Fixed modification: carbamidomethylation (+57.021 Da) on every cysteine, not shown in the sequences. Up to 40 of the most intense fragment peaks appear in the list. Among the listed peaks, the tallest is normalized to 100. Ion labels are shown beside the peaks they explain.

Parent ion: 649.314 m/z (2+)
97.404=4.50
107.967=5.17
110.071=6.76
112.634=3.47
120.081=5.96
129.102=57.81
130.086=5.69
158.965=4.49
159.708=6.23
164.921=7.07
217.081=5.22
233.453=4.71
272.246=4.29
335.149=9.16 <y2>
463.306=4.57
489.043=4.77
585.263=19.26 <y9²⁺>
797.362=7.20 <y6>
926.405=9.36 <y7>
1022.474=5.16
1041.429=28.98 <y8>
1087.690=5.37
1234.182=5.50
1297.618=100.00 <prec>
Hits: {"KKDEGLYECR": "99%"}
Modifications: only the fixed ones
Formula: C54H88N16O19S
Intensity explained: 54%
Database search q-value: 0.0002
Protein: V-set and transmembrane domain-containing protein 2A (VSTM2A, Q8TAG5)
Organism: Homo sapiens
Order taken from the database: G5-E8, C9-R10

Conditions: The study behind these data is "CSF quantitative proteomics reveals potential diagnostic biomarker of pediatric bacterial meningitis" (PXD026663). The origin of the sample is Homo sapiens. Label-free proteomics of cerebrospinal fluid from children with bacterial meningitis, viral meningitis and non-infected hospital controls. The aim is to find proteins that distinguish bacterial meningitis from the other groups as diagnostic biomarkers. Digestion protease: trypsin. Data were collected on Q Exactive. Charge deconvolution was applied to those fragments whose charge was readable.